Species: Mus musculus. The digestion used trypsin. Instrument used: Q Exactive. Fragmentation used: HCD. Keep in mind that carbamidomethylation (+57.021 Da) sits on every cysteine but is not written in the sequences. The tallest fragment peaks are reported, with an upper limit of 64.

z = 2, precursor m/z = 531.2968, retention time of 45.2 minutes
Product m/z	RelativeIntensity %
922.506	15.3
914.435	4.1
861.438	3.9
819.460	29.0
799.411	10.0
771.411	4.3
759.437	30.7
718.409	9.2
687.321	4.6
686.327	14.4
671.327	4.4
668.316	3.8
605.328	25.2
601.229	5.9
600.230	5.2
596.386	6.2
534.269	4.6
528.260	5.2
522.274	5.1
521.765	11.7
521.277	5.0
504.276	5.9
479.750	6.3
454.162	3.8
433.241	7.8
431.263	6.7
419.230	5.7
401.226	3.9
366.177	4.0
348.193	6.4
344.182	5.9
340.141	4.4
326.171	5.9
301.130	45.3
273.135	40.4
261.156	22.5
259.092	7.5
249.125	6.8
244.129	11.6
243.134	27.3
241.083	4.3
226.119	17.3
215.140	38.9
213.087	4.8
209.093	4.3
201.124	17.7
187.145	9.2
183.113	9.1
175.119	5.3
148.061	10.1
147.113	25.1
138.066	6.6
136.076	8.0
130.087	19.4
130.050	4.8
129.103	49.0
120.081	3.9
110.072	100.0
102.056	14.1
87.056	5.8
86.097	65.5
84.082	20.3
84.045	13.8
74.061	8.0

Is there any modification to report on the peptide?
The answer is no.

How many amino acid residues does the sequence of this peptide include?
10 amino acid residues.

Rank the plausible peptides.
LETLTASQAK
Conf.: 99%

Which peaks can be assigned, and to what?
imm(T) 74.061 | imm(E-H2O) 84.045 | imm(K-NH3) 84.082 | imm(L/I) 86.097 | imm(E) 102.056 | y1-H2O 129.103 | y1-NH3 130.087 | y1 147.113 | y2-NH3 201.124 | a2 215.140 | b2 243.134 | y5-NH3++ 244.129 | b3-H2O 326.171 | b3 344.182 | y8-H2O++ 401.226 | y4 433.241 | y5 504.276 | y6 605.328 | y7 718.409 | y8 819.460